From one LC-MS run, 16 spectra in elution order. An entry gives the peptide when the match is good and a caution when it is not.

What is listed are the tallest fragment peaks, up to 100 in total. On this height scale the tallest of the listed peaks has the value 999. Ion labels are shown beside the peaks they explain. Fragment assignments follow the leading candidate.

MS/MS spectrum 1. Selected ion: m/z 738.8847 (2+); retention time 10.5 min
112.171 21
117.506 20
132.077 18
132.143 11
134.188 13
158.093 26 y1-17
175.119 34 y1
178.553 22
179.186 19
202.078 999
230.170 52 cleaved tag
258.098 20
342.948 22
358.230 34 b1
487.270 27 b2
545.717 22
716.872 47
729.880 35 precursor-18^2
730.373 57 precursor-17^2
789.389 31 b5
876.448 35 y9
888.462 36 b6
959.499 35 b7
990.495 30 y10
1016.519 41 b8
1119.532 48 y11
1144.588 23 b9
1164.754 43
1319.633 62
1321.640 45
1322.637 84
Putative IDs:
1. (tmt)-QENTSVAGQTGR (0.99)
Calculated mass: 1475.7531 Da
Bonds covered: 9 of 11

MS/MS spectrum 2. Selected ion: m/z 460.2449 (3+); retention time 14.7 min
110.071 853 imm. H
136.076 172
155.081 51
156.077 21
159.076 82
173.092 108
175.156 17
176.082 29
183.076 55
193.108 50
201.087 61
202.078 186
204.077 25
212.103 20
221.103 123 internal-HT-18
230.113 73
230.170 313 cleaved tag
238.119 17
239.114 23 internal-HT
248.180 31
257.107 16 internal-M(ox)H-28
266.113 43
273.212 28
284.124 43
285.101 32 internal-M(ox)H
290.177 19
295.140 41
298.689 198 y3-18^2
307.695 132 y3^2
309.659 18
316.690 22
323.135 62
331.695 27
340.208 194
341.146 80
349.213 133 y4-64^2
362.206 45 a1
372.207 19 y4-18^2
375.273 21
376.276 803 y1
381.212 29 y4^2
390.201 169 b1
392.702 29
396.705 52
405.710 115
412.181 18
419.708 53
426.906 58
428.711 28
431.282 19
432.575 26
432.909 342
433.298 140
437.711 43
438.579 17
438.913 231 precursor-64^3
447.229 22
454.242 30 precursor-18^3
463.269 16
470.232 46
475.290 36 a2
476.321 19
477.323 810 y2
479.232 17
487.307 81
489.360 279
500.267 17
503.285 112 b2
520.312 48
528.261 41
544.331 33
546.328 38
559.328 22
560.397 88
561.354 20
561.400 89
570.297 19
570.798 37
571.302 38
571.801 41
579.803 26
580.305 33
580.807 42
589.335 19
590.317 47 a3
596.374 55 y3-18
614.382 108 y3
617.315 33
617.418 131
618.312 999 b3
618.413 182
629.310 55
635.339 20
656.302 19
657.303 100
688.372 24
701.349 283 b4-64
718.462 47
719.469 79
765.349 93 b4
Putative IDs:
1. (tmt)-C(cam)LDM(ox)HTK(tmt) (0.99)
Calculated mass: 1377.7150 Da
Bonds covered: 6 of 6

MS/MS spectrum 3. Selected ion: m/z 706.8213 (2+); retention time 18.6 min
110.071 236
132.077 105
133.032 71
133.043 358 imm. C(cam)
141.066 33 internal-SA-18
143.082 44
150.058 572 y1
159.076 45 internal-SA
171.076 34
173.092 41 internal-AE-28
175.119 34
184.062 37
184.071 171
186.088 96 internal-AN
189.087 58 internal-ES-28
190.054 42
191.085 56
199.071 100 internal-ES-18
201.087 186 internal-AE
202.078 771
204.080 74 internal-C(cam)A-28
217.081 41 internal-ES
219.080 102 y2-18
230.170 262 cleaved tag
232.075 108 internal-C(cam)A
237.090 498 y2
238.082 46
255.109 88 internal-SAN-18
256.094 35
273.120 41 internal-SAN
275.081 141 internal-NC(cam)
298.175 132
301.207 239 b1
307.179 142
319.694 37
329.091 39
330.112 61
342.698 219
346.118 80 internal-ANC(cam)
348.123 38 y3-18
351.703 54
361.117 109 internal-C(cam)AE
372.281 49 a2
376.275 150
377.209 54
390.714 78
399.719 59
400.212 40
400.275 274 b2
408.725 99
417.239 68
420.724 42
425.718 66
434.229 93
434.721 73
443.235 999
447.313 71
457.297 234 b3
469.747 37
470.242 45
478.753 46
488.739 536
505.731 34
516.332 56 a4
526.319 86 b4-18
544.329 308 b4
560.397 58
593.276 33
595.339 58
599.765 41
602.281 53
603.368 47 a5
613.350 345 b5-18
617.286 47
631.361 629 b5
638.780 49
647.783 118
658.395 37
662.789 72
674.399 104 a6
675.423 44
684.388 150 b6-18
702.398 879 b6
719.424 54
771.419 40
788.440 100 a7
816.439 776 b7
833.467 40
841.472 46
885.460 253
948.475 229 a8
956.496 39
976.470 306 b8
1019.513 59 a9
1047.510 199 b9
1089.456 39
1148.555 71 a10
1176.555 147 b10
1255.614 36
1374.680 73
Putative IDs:
1. (tmt)-AVGSSANC(cam)AESM (0.99)
Calculated mass: 1411.6275 Da
Bonds covered: 11 of 11

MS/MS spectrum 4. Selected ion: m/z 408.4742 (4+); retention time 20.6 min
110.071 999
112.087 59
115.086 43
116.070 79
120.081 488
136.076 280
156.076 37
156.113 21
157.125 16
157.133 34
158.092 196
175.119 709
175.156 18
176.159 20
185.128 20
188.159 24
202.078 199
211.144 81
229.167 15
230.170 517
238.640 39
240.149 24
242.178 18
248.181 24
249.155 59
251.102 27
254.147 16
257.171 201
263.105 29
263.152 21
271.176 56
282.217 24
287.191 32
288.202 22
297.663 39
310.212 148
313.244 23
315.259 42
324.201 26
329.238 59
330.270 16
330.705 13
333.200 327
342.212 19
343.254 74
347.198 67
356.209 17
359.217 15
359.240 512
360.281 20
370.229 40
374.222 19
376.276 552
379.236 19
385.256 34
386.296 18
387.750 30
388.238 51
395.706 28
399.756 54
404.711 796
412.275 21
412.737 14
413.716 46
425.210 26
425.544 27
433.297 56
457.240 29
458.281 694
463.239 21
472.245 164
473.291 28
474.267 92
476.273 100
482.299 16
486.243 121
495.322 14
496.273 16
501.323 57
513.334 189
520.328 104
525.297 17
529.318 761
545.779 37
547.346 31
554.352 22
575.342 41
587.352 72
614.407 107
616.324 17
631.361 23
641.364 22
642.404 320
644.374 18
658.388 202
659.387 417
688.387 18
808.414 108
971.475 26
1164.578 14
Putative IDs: unidentified

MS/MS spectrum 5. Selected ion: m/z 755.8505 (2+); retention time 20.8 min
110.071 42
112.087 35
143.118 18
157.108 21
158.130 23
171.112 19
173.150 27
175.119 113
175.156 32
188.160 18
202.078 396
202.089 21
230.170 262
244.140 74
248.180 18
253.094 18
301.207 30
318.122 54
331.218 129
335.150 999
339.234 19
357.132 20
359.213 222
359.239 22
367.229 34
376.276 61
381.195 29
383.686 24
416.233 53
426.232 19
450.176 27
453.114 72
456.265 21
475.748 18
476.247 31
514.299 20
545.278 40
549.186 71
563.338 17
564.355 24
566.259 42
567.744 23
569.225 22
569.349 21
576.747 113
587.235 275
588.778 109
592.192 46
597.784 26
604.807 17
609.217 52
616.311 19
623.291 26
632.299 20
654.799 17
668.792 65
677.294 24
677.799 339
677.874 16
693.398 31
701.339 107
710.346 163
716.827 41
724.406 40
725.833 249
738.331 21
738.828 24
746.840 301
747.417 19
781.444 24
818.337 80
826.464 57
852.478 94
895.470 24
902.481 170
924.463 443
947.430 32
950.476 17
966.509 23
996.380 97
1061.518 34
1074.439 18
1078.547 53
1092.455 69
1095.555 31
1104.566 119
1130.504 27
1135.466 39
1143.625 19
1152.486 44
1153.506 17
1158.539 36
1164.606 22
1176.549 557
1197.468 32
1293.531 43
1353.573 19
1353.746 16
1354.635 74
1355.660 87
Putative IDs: no confident match

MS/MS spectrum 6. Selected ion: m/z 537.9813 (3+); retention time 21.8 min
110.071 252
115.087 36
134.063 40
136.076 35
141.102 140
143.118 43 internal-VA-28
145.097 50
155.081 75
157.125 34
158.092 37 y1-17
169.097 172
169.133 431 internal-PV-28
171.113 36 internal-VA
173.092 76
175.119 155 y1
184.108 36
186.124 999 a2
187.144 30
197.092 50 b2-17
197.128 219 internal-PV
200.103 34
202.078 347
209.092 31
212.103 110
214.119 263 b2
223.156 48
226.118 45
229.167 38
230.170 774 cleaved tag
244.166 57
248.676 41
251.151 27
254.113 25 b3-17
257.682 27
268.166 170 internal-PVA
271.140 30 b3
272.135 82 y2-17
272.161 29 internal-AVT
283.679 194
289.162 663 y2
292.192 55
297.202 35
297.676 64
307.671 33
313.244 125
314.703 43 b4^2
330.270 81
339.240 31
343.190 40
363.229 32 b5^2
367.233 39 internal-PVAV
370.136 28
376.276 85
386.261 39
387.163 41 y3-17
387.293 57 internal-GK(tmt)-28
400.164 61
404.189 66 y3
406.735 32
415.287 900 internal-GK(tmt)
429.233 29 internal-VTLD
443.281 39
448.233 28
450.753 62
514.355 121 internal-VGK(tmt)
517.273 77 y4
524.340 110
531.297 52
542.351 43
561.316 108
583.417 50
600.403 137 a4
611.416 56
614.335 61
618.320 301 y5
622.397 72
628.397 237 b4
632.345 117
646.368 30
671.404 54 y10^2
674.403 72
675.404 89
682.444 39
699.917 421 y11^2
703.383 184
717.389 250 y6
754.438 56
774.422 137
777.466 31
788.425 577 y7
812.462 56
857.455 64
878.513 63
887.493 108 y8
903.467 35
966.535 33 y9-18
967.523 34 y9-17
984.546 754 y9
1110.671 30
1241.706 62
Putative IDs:
1. NVGK(tmt)PVAVTLDNR (0.99)
Calculated mass: 1610.9307 Da
Bonds covered: 11 of 12

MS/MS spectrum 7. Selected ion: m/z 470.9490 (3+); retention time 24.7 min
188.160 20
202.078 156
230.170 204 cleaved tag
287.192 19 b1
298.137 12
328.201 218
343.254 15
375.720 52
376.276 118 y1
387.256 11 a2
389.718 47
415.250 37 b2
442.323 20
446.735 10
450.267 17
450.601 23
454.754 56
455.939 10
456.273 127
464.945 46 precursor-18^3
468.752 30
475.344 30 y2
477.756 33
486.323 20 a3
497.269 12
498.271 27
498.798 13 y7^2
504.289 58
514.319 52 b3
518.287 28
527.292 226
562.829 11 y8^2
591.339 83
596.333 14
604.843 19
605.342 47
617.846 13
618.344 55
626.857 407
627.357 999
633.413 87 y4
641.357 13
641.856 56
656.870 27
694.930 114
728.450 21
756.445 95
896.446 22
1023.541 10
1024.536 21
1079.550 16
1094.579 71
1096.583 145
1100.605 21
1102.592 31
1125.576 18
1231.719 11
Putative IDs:
1. (tmt)-GQVLEGTVK(tmt), carrying a sodium ion in place of a proton (+21.982 Da) at an undetermined site (0.40)

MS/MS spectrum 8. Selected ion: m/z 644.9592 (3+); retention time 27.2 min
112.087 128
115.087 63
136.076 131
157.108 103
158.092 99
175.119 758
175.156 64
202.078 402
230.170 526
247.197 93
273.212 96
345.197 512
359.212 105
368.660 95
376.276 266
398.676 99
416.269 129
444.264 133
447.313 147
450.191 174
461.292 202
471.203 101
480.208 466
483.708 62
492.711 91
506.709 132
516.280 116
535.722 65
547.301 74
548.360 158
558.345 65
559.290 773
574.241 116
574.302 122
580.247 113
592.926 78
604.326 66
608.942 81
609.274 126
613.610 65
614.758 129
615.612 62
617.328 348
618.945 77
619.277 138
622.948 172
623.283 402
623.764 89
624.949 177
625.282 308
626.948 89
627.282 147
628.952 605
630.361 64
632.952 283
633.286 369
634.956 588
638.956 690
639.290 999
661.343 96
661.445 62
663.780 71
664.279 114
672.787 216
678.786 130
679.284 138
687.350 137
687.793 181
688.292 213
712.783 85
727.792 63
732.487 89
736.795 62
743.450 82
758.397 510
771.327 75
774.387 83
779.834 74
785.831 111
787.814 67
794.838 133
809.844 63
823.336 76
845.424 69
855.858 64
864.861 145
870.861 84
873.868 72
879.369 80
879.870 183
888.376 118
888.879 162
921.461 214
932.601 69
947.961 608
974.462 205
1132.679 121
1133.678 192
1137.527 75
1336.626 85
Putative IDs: no confident match

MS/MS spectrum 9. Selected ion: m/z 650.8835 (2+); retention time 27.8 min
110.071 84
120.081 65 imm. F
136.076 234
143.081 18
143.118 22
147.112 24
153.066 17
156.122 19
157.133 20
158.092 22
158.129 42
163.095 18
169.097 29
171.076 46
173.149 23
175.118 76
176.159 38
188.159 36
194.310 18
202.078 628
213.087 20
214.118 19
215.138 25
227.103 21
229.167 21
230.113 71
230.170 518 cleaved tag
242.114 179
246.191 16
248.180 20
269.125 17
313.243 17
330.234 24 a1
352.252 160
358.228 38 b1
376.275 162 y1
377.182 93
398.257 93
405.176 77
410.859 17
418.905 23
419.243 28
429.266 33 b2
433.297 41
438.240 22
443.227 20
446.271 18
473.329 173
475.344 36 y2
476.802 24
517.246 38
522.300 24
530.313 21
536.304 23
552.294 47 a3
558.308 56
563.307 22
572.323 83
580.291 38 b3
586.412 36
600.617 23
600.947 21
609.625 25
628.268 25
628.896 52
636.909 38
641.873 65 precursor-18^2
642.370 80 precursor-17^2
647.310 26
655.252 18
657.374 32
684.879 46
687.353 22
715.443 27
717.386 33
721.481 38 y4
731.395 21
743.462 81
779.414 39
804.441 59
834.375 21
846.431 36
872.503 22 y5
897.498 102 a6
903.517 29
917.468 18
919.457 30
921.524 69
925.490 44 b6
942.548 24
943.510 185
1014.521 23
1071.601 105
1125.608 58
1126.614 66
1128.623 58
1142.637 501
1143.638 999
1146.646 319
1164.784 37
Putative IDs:
1. (tmt)-QAEVFVK(tmt) + a sodium ion in place of a proton (+21.982 Da) (site open) (0.35)

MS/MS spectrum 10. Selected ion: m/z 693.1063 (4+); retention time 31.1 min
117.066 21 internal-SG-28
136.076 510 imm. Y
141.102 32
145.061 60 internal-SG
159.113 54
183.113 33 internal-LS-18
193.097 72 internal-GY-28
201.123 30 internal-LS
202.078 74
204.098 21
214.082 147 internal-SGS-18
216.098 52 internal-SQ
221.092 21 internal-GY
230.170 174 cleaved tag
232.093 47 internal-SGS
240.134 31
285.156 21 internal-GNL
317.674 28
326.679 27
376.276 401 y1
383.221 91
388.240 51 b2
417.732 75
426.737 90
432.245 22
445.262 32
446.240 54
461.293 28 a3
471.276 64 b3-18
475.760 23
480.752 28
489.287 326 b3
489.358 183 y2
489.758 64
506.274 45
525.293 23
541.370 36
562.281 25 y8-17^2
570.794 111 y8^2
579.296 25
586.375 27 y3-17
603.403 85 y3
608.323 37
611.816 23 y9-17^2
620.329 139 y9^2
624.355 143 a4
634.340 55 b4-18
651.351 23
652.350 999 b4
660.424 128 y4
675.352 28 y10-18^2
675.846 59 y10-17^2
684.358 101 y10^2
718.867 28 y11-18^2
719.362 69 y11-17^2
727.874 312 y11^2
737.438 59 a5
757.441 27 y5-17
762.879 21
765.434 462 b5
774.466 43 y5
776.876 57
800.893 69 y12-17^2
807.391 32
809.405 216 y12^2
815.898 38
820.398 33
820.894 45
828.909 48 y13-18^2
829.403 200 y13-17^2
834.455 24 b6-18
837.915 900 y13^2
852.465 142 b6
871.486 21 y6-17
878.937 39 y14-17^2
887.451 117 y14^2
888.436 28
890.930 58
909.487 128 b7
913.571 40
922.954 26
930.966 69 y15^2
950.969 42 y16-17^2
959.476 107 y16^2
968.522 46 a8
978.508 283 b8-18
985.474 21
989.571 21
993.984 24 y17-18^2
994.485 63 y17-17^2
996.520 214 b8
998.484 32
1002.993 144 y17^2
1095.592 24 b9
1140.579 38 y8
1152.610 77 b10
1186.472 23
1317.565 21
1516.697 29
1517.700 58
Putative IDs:
1. (tmt)-GTTYLSGSVGYSQVETNNGNLK(tmt) plus a sodium ion in place of a proton (+21.982 Da), site not determined (0.90)
Protein match: Porin family protein (EU348_02495, A0A411DI92)

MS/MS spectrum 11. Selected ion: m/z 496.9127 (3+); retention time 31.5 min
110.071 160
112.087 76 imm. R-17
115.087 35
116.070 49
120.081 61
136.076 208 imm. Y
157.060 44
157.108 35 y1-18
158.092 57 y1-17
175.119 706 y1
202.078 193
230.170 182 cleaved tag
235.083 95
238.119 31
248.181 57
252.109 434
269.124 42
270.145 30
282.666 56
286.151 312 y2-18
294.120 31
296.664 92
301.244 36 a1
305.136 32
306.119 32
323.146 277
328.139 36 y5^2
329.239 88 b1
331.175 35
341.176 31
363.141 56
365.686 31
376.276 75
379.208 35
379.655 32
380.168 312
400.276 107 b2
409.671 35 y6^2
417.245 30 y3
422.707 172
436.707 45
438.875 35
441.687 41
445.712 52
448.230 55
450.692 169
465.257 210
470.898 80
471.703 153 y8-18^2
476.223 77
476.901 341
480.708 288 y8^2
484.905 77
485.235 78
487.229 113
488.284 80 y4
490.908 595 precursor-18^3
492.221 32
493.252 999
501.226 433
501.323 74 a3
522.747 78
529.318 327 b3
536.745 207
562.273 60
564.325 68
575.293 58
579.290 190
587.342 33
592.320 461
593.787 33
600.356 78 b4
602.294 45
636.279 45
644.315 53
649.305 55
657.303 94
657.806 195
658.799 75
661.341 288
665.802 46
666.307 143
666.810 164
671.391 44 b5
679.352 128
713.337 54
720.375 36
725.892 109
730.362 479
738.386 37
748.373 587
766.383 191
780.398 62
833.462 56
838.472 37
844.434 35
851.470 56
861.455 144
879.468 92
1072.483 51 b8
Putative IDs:
1. (tmt)-VAEAAYEAIER and a calcium ion in place of two protons (+37.947 Da), position not fixed by the fragments (0.90)

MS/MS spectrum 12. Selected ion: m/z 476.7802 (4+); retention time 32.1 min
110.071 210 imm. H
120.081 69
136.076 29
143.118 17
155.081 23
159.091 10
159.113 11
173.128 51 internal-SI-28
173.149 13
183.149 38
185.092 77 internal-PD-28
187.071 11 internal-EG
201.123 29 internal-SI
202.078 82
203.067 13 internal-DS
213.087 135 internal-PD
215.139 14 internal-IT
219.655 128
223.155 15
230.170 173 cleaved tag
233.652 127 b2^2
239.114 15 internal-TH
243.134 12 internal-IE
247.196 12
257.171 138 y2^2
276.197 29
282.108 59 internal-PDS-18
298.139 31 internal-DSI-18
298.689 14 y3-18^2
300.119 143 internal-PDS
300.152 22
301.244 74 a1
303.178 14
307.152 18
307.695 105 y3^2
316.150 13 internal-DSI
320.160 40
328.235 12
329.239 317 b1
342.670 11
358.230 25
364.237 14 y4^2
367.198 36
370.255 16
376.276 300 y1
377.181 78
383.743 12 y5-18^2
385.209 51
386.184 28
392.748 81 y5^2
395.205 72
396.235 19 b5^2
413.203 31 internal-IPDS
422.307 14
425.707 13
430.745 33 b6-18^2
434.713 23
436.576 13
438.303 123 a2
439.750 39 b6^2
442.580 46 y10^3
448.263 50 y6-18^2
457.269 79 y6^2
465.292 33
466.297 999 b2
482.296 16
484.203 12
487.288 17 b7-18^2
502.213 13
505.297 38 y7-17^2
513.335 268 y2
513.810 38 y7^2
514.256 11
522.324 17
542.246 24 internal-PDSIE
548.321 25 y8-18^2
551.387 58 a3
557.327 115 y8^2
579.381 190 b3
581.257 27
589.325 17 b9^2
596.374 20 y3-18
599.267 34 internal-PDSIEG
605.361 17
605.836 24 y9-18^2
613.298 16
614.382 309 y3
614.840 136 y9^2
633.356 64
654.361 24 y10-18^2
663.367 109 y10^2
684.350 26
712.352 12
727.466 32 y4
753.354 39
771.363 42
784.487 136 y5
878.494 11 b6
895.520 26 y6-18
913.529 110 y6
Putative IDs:
1. (tmt)-VHIPDSIEGITHK(tmt) (0.99)
Calculated mass: 1903.0933 Da
Bonds covered: 12 of 12

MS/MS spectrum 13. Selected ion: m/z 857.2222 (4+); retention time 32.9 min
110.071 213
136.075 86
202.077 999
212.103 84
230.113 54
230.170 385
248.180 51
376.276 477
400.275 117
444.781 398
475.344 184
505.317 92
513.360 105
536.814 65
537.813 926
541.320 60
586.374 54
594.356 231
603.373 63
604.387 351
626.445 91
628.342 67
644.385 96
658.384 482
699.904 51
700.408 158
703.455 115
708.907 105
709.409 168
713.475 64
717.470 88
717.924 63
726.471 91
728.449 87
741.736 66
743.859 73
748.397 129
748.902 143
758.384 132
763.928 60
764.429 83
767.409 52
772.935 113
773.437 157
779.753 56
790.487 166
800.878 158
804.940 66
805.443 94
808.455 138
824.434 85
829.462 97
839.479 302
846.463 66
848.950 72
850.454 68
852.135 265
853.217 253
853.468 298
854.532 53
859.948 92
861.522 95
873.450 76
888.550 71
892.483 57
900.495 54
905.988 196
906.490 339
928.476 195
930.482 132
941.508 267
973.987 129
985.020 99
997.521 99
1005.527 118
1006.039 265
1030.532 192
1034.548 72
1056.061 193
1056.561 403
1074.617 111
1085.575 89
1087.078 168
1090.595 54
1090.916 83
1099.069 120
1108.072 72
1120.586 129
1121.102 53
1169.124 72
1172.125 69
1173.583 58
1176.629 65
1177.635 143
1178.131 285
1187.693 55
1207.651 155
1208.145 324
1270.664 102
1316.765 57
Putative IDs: not identified

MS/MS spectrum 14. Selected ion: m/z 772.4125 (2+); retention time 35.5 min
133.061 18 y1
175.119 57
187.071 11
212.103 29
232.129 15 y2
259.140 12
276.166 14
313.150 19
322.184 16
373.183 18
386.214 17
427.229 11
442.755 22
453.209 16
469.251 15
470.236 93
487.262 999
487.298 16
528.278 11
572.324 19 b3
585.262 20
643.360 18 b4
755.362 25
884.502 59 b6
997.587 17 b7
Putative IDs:
1. (tmt)-DINAQLLEGEVN (0.90)
Calculated mass: 1542.8092 Da
Bonds covered: 6 of 11

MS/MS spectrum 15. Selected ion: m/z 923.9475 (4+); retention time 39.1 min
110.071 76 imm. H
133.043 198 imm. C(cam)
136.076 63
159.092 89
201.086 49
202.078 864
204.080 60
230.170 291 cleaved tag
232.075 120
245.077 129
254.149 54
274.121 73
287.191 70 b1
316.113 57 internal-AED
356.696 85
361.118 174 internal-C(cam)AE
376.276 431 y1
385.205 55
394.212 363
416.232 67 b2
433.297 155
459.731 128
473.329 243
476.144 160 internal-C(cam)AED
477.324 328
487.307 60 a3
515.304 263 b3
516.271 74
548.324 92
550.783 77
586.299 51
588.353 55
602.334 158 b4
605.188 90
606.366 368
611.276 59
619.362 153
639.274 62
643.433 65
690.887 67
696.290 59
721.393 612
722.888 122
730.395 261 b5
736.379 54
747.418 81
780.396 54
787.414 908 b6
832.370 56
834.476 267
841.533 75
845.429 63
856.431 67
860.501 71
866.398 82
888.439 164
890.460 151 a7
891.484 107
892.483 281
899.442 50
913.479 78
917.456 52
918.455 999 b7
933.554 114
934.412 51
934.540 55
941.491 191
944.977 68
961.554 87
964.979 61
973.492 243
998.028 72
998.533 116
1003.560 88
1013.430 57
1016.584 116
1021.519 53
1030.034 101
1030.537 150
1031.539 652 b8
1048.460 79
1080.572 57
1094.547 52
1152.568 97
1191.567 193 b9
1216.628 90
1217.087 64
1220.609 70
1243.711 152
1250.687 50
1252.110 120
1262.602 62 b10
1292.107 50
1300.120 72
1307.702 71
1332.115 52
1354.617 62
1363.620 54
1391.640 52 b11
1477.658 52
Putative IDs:
1. (tmt)-GEVSQGMIC(cam)AEDELGLSDDHGGIMVLDEEK(tmt) picked at isotope +1 (0.90)
Calculated mass: 3690.7469 Da
Bonds covered: 12 of 29
Protein match: Phenylalanine--tRNA ligase beta subunit (pheT, A0AAJ1R589)

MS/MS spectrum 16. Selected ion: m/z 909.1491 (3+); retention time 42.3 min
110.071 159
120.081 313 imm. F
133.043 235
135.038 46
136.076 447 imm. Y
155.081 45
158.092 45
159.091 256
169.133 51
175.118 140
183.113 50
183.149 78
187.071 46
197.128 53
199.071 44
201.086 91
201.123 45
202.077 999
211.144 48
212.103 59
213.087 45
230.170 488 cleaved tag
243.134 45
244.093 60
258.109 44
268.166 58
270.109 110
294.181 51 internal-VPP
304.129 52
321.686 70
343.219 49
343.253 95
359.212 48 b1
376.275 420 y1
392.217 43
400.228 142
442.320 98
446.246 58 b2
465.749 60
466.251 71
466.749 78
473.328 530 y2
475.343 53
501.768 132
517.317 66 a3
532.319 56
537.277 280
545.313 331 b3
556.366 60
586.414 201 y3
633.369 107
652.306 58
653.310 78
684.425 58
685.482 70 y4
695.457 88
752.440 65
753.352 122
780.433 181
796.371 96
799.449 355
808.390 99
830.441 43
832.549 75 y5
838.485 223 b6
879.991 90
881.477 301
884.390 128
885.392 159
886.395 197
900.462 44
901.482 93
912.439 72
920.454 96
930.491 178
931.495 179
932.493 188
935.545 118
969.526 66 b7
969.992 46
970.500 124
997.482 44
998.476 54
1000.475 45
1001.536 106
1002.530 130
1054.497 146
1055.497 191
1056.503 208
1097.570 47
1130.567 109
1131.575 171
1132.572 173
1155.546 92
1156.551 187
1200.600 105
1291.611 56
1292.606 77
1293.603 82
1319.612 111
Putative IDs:
1. (tmt)-ESVPPVMQEN(deam)GFYNAFVIPK(tmt) (0.75)
2. (tmt)-ESVPPVMQENGFYN(deam)AFVIPK(tmt) (0.10)

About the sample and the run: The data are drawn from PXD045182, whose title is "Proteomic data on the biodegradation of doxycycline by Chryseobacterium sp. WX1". organism=Chryseobacterium sp. P567. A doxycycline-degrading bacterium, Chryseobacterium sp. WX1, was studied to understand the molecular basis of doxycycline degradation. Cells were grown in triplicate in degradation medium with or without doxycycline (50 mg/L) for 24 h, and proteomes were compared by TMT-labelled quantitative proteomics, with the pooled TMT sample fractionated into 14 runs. Sample conditions: strain: WX1; material: cells; time: 24 h; medium: doxycycline degradation medium. For digestion, trypsin was used. The instrument was Orbitrap Exploris 480, and the fragmentation method was HCD.